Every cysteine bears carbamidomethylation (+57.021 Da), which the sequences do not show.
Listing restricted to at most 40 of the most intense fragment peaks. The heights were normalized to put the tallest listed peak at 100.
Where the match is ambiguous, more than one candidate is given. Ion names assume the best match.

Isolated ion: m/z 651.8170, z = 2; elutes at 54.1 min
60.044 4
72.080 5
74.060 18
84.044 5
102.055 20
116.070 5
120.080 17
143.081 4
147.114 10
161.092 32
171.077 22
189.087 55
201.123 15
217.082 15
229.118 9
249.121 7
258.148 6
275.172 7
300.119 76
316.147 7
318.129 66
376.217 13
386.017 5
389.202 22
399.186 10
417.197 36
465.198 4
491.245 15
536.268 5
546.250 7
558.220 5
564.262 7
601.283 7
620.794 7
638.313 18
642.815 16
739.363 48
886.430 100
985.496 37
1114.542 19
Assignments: 60.044 (S immonium), 72.080 (V immonium), 74.060 (a1), 84.044 (E-H2O immonium), 102.055 (E immonium), 120.080 (F immonium), 147.114 (y1), 161.092 (a2), 171.077 (b2-H2O), 189.087 (b2), 201.123 (internal EV-CO), 217.082 (internal SE), 229.118 (internal EV), 249.121 (internal FT), 258.148 (y2-NH3), 275.172 (y2), 300.119 (b3-H2O), 316.147 (internal SEV), 318.129 (b3), 376.217 (y3), 389.202 (a4), 399.186 (b4-H2O), 417.197 (b4), 465.198 (internal TFDT), 491.245 (y4), 536.268 (a5), 546.250 (b5-H2O), 564.262 (b5), 601.283 (y10²⁺), 638.313 (y5), 642.815 (precursor-H2O²⁺), 739.363 (y6), 886.430 (y7), 985.496 (y8), 1114.542 (y9)
Top candidate: TSEVFTFDTQK, 99%
Mods: none
Elemental formula: C58H87N13O21
Monoisotopic mass: 1301.6139 Da
Matched intensity: 97%
Bonds covered: 10 of 10
Source protein: PGF-CTERM sorting domain-containing protein (HFX_2459, I3R7D4)
Location: 289-299
Precursor neutral mass: 1301.619 Da

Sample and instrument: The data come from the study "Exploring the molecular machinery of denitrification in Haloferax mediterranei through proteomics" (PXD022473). The analysed material came from Haloferax mediterranei ATCC 33500. For digestion, trypsin was used. Fragmentation technique: CID.